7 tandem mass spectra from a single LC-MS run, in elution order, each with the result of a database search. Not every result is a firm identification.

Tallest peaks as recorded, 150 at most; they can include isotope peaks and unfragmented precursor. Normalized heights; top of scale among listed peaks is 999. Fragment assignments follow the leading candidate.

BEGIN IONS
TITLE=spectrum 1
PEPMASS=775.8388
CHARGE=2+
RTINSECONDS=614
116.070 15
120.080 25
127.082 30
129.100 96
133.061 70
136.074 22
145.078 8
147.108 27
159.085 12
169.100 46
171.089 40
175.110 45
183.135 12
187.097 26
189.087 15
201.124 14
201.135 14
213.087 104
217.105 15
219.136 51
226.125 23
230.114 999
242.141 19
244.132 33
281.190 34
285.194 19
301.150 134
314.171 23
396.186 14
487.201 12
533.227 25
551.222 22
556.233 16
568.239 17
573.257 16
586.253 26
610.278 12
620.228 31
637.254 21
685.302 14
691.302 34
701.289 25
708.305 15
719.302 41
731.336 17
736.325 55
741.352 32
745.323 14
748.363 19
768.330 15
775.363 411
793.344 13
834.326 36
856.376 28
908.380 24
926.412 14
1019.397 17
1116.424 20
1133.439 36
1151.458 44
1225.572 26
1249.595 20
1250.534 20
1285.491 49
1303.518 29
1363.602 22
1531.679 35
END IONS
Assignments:
133.061 y_1 +N
230.114 y_2 +P
301.150 y_3 +A
637.254 b_7
736.325 b_8 +V
793.344 b_9 +G
908.380 b_10 +D
1151.458 b_13 +EGG
1250.534 b_14 +V
213.087 y_2-NH3
620.228 b_7-NH3
719.302 b_8-NH3
1019.397 b_11-H2O
1133.439 b_13-H2O
136.074 immonium Y
Putative IDs:
* YGSSAGNVGDEGGVAPN [99%]
PTMs: none
Error: -0.9 ppm
Backbone bonds with an ion: 8 of 16
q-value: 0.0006
Peptide ends: one end was not made by the enzyme

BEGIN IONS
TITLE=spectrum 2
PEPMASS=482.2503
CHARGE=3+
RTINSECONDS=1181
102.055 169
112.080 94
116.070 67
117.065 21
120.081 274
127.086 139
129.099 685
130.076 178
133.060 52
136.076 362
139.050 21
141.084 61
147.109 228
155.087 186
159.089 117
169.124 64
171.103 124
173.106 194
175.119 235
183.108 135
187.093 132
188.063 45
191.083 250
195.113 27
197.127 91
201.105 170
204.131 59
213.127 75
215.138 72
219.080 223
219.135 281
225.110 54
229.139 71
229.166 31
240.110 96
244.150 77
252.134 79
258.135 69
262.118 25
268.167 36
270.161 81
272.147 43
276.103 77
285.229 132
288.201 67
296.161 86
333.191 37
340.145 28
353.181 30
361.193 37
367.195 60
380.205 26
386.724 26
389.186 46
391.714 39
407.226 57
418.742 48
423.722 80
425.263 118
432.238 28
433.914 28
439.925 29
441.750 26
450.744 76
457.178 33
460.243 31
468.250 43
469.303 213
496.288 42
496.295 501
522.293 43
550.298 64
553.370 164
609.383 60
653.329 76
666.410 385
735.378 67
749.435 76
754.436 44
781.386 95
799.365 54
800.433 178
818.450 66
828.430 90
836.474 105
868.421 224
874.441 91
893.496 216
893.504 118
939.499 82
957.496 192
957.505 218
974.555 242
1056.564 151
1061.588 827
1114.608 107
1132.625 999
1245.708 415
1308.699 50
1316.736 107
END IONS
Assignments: no assignments
Putative IDs: unidentified

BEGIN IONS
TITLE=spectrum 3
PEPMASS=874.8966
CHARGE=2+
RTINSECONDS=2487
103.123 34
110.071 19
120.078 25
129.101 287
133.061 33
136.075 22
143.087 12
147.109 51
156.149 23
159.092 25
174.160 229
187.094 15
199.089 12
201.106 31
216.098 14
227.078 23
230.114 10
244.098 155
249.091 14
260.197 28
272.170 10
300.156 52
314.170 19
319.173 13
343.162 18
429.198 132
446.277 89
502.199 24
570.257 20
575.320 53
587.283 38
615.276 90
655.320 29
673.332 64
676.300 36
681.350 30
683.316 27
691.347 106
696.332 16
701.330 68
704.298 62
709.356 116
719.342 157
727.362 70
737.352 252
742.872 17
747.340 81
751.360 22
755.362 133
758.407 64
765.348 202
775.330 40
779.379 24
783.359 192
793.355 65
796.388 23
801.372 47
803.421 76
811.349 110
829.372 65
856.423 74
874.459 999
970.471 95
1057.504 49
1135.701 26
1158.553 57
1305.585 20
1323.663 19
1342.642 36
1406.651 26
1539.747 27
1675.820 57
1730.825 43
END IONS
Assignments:
970.471 y_8
1057.504 y_9 +S
1158.553 y_10 +T
1305.585 y_11 +M(+15.99)
343.162 b_3 +DQV
129.101 y_1-H2O
1342.642 y_12-CH4SO
216.098 a_2
136.075 immonium Y
Putative IDs:
* DQVTM(+15.99)TSPFMDAYVK [90%]
PTMs: oxidation on M5
Error: -0.6 ppm
Backbone bonds with an ion: 5 of 14
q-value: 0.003

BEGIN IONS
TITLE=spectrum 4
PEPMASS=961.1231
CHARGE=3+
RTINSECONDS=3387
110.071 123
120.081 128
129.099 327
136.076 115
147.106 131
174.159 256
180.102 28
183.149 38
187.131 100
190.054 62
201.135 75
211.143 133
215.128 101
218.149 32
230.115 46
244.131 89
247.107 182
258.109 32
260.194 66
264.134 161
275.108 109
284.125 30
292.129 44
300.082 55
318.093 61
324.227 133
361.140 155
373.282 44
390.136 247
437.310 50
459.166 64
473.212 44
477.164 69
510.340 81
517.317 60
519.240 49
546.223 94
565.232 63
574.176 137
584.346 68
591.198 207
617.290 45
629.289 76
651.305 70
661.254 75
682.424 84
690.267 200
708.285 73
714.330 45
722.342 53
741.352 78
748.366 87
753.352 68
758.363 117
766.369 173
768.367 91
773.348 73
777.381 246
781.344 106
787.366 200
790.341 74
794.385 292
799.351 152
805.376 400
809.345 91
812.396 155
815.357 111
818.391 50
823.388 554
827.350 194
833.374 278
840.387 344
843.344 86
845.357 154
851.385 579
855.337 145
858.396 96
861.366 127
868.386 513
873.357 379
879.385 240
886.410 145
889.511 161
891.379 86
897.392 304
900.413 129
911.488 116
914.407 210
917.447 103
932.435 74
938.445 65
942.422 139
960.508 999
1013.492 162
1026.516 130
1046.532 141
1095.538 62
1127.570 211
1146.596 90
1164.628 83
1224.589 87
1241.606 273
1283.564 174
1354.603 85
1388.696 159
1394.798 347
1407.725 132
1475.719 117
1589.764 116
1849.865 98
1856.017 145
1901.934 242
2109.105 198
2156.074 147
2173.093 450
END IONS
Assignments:
260.194 y_2 +IK
373.282 y_3 +L
510.340 y_4 +H
682.424 y_6 +TA
911.488 y_8 +ND
1026.516 y_9 +D
1127.570 y_10 +T
1241.606 y_11 +N
1388.696 y_12 +F
1475.719 y_13 +S
1589.764 y_14 +N
1849.865 y_16 +LM(+15.99)
2173.093 y_19 +PLL
292.129 b_2 +QY
708.285 b_6
1224.589 y_11-NH3
2109.105 y_19-CH4SO
2156.074 y_19-NH3
390.136 b_3-NH3
477.164 b_4-NH3
591.198 b_5-H2O
690.267 b_6-H2O
900.413 b_8-H2O
1013.492 b_9-H2O
264.134 a_2
300.082 int DSD-H2O
318.093 int DSD
324.227 int PLL
437.310 int PLLL
584.346 int PLLLM(+15.99)
110.071 immonium H
120.081 immonium F
136.076 immonium Y
Putative IDs:
* QYDSDVPLLLM(+15.99)NSFNTDNDTAHLIK selected as M+1 [80%]
* QYDSDVPLLLM(+15.99)N(+0.98)SFNTDNDTAHLIK [10%]
Either deamidation, or the instrument picked a heavier isotope.

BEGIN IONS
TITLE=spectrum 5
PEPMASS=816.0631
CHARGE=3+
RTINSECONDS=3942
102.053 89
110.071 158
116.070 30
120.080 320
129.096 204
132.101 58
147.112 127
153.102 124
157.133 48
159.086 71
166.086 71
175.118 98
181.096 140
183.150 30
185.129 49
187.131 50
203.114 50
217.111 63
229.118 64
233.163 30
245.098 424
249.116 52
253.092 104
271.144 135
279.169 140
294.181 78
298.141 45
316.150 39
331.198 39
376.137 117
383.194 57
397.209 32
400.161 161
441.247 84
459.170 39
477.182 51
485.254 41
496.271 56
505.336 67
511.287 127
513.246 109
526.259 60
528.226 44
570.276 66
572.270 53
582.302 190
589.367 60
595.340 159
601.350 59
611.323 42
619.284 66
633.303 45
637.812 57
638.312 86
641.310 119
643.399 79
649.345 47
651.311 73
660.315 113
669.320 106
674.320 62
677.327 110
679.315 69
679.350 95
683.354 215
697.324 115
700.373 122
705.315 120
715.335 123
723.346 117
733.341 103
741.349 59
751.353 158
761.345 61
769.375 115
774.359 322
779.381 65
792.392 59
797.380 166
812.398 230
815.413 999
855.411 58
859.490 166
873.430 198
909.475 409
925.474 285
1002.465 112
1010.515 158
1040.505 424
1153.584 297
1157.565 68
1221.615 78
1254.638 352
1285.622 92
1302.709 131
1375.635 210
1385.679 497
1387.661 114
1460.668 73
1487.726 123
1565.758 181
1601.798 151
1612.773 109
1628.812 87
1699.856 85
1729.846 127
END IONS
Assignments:
147.112 y_1 +K
294.181 y_2 +F
441.247 y_3 +F
909.475 y_7
1010.515 y_8 +T
1157.565 y_9 +M(+15.99)
1285.622 y_11 +GA
253.092 b_2 +DH
400.161 b_3 +F
513.246 b_4 +I
660.315 b_5 +F
774.359 b_6 +N
873.430 b_7 +V
1002.465 b_8 +E
570.276 y_9-H2O 2+
1221.615 y_11-CH4SO
855.411 b_7-H2O
572.270 b_10-NH3 2+
485.254 a_4
298.141 int VES-H2O
316.150 int VES
110.071 immonium H
120.080 immonium F
Putative IDs:
* DHFIFNVESAGAM(+15.99)TPEEIFFK selected as M+1 [90%]
PTMs: oxidation on M13
Backbone bonds with an ion: 14 of 20
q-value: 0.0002

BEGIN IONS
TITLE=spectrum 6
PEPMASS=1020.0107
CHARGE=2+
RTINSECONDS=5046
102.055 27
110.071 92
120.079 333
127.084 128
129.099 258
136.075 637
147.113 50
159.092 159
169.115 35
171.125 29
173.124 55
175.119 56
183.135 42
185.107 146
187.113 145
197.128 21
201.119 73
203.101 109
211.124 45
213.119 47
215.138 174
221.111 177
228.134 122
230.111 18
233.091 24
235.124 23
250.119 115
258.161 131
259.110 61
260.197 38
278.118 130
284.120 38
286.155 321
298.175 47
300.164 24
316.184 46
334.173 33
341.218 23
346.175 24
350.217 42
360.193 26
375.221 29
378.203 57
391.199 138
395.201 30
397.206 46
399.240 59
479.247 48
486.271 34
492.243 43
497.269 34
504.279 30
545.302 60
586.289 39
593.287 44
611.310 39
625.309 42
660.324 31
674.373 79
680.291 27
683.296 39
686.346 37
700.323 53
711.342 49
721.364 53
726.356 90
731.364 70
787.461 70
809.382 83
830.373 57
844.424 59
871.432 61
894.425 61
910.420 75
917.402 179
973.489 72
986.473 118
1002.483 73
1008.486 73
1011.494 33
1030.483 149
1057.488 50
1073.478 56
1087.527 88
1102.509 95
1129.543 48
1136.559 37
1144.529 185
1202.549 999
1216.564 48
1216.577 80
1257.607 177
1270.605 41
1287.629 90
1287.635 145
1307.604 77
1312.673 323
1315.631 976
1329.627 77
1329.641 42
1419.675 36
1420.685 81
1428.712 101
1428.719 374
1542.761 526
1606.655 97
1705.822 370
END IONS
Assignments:
221.111 y_2 +TT
611.310 y_5 +NYL
286.155 b_2 +VW
399.240 b_3 +L
486.271 b_4 +S
986.473 b_8
1087.527 b_9 +T
1202.549 b_10 +D
1315.631 b_11 +I
1428.719 b_12 +L
1542.761 b_13 +N
1705.822 b_14 +Y
102.055 y_1-H2O
203.101 y_2-H2O
316.184 y_3-H2O
479.247 y_4-H2O
593.287 y_5-H2O
1287.629 y_11-H2O
258.161 a_2
1287.635 a_11
1011.494 parent-NH3 2+
197.128 int LT-H2O
215.138 int LT
228.134 int LN
341.218 int ILN
360.193 int YLT-H2O
378.203 int YLT
391.199 int LNY
492.243 int NYLT
504.279 int ILNY
110.071 immonium H
120.079 immonium F
136.075 immonium Y
159.092 immonium W
Putative IDs:
* VWLSFTHDTDILNYLTT [99%]
PTMs: none
Error: +1.0 ppm
Backbone bonds with an ion: 11 of 16
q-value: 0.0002
Peptide ends: one end was not made by the enzyme

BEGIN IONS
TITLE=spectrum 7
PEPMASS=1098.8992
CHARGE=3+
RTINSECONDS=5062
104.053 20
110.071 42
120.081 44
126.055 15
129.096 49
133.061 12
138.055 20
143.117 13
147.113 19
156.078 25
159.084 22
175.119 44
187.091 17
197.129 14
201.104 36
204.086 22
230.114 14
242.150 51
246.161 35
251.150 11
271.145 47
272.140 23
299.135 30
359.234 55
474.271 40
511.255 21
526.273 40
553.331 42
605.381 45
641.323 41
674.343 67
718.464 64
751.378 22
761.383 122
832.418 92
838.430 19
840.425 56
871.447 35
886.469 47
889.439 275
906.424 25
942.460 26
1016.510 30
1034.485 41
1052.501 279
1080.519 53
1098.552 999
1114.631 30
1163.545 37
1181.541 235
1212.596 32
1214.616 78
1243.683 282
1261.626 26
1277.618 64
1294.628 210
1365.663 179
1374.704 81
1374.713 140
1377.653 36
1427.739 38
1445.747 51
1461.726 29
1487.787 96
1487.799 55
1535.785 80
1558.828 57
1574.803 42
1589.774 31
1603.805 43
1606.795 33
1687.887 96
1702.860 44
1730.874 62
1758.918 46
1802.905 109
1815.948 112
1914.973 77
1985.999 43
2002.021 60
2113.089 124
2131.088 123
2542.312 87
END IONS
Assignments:
175.119 y_1 +R
246.161 y_2 +A
359.234 y_3 +I
474.271 y_4 +D
674.343 y_6 +AE
761.383 y_7 +S
832.418 y_8 +A
889.439 y_9 +G
1052.501 y_10 +Y
1181.541 y_11 +E
1294.628 y_12 +L
1365.663 y_13 +A
1535.785 y_15 +GL
1606.795 y_16 +A
605.381 b_6
718.464 b_7 +I
1114.631 b_12
1243.683 b_13 +E
1374.713 b_14 +M
1487.799 b_15 +I
1558.828 b_16 +A
1687.887 b_17 +E
1758.918 b_18 +A
1815.948 b_19 +G
1034.485 y_10-H2O
1163.545 y_11-H2O
1277.618 y_12-NH3
1461.726 y_14-NH3
1589.774 y_16-NH3
871.447 b_18-NH3 2+
230.114 int ASA
242.150 int LGA
251.150 int HI
104.053 immonium M
110.071 immonium H
Putative IDs:
* LLGAHIIGPNAGEMIAEAGLALEYGASAEDIAR selected as M+1 [99%]
PTMs: none
Backbone bonds with an ion: 22 of 32
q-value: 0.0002

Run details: Protein cleavage by trypsin.